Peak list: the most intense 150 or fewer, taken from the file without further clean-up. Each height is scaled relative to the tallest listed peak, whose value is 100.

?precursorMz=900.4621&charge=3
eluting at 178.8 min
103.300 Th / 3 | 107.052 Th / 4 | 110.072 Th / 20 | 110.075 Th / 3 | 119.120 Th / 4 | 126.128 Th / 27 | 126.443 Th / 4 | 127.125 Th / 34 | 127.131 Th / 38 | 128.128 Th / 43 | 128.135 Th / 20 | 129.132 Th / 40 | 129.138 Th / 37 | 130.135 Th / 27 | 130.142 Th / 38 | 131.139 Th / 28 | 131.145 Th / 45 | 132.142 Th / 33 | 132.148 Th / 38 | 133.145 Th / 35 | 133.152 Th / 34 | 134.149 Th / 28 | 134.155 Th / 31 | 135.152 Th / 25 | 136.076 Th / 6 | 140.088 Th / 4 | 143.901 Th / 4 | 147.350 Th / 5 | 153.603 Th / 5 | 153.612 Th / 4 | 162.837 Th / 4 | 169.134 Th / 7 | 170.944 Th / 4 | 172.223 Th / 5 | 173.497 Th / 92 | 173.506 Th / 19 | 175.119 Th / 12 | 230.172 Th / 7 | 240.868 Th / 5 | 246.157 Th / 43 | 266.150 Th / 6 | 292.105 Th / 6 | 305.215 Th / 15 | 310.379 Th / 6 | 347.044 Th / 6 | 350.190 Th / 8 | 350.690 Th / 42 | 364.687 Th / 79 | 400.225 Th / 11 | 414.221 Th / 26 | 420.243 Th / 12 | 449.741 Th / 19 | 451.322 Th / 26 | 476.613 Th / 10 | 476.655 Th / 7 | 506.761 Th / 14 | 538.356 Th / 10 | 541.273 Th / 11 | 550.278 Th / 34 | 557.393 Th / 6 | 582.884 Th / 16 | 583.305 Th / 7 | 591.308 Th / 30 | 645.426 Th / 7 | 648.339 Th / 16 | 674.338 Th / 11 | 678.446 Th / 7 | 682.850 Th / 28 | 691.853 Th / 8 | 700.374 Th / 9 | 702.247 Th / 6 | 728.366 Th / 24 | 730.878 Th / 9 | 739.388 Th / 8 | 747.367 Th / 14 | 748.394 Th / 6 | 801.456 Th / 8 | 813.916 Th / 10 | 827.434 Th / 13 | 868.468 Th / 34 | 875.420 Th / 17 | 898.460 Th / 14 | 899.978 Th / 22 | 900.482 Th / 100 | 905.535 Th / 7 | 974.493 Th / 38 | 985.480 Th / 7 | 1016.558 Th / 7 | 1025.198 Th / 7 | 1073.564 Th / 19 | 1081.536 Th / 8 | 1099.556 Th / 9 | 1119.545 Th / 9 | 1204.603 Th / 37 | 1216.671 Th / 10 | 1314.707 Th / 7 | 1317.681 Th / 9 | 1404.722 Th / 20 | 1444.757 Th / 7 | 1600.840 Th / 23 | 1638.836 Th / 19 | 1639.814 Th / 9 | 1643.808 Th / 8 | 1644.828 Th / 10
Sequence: [+304.2071]-N[+0.9840]GNHVANSPVSIMVVQSEIGDAR
Probability: 0.99
Elemental formula: C107[13C]7H188N32[15N]2O39S | Monoisotopic mass: 2698.3669 Da | Matched intensity: 65% | Source protein: Filamin-B (Flnb, Q80X90) | Location: 1981-2003
Marked peaks:
m/z 110.072: H immonium
m/z 126.128: tag reporter
m/z 127.125: tag reporter
m/z 127.131: tag reporter
m/z 128.128: tag reporter
m/z 128.135: tag reporter
m/z 129.132: tag reporter
m/z 129.138: tag reporter
m/z 130.135: tag reporter
m/z 130.142: tag reporter
m/z 131.139: tag reporter
m/z 131.145: tag reporter
m/z 132.142: tag reporter
m/z 132.148: tag reporter
m/z 133.145: tag reporter
m/z 133.152: tag reporter
m/z 134.149: tag reporter
m/z 134.155: tag reporter
m/z 135.152: tag reporter
m/z 175.119: y1+
m/z 246.157: y2+
m/z 266.150: y5++
m/z 305.215: whole tag
m/z 364.687: b4++
m/z 414.221: b5++
m/z 420.243: b1+
m/z 449.741: b6++
m/z 506.761: b7++
m/z 541.273: b8-H2O++
m/z 550.278: b8++
m/z 591.308: b3+
m/z 648.339: b10++
m/z 682.850: b11-H2O++
m/z 691.853: b11++
m/z 700.374: a4+
m/z 728.366: b4+
m/z 739.388: b12-H2O++
m/z 747.367: y7+
m/z 748.394: b12++
m/z 813.916: b13++
m/z 827.434: b5+
m/z 875.420: y8+
m/z 974.493: y9+
m/z 1073.564: y10+
m/z 1081.536: b8-H2O+
m/z 1099.556: b8+
m/z 1204.603: y11+
m/z 1317.681: y12+
m/z 1404.722: y13+
m/z 1600.840: y15+

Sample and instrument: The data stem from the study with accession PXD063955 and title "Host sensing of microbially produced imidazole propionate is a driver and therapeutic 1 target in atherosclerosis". The material is from Mus musculus. Protease used: trypsin. Run on Orbitrap Fusion, fragmented with HCD.